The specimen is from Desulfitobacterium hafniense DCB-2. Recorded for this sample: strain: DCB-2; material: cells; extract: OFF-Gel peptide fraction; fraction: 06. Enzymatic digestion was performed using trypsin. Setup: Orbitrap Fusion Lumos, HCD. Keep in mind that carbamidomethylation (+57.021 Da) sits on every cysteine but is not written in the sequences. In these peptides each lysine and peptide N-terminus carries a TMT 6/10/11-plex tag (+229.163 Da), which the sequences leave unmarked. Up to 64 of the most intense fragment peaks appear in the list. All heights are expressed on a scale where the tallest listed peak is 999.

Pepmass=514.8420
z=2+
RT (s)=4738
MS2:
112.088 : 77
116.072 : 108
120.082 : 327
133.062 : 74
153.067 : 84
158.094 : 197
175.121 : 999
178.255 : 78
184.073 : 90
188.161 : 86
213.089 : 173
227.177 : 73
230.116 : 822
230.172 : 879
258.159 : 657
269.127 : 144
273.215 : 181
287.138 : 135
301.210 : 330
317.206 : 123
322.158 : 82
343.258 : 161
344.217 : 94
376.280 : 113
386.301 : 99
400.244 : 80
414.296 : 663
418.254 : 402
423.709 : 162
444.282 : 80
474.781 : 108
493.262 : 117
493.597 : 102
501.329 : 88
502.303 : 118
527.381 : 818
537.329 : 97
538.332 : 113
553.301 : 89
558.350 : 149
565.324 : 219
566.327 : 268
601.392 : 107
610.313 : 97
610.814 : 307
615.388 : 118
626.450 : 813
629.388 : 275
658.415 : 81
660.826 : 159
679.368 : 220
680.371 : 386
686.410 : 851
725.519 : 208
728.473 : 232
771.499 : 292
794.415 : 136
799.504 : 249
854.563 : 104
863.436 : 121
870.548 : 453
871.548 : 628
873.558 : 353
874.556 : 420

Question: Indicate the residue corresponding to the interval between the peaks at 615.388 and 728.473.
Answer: The residue mass of leucine or isoleucine (L/I) is 113.084, which matches the gap of 113.085.

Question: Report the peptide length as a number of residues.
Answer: Residues: 7.

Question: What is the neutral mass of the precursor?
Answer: That works out to 1027.669 Da: (m/z − 1.00728) × 2.

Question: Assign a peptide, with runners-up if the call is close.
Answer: ALIVVER
Probability correct: 99%

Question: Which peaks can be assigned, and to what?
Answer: 175.121 [y1] | 230.172 [tag ion] | 527.381 [b3] | 626.450 [b4] | 414.296 [b2] | 301.210 [b1] | 728.473 [y6] | 725.519 [b5] | 158.094 [y1-NH3] | 273.215 [a1] | 287.138 [y2-NH3] | 615.388 [y5] | 502.303 [y4] | 854.563 [b6] | 386.301 [a2] | 112.088 [imm. R-NH3]

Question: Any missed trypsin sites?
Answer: There are none.

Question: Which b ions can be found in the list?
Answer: b1, b2, b3, b4, b5 and b6.

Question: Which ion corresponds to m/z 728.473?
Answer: That peak, m/z 728.473, is y6: the last 6 residues (LIVVER), charge 1+.

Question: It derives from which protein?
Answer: GTPase Era (era, B8FUL0), residues 235 to 241.